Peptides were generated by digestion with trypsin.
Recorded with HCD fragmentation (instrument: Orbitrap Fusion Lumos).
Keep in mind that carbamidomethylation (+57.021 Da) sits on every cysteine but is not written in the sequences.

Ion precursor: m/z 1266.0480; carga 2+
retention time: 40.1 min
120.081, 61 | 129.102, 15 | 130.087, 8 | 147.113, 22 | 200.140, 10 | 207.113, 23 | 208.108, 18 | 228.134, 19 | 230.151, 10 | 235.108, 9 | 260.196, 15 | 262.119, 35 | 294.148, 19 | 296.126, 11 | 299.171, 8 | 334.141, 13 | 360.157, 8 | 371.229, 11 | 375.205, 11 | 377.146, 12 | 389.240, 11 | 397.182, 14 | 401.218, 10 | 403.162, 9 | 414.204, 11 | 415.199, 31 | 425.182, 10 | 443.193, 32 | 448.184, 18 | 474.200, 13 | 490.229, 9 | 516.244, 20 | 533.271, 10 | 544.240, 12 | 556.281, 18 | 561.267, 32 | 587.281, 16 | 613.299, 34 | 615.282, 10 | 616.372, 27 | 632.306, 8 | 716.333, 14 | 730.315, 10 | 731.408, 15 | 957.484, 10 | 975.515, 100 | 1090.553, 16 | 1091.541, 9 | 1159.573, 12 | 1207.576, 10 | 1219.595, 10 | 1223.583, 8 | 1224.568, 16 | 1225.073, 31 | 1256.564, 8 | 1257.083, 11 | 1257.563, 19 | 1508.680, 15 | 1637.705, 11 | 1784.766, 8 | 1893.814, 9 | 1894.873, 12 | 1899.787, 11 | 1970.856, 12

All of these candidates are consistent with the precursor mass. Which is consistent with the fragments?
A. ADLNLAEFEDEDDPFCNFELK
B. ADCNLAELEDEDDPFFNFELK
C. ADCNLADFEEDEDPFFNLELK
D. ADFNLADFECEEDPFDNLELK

Option: D; peptide: ADFNLADFECEEDPFDNLELK.

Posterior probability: 99%
Peak annotations:
ion	m/z
y1	147.113
y2	260.196
y3	389.240
y5	616.372
y6	731.408
y8	975.515
y9	1090.553
y10	1219.595
y12	1508.680
y13	1637.705
y14	1784.766
y15	1899.787
y16	1970.856
b3	334.141
b4	448.184
b5	561.267
b6	632.306
y1-H2O	129.102
y1-NH3	130.087
y3-H2O	371.229
b5-NH3	544.240
b6-NH3	615.282
b7-NH3	730.315
a5	533.271
int(NL-CO)	200.140
int(NL)	228.134
int(FN)	262.119
int(NLA)	299.171
int(DPF)	360.157
int(FNL)	375.205
int(DFN)	377.146
int(PFDN)	474.200
int(DFNL)	490.229
int(PFDNL)	587.281
immonium F	120.081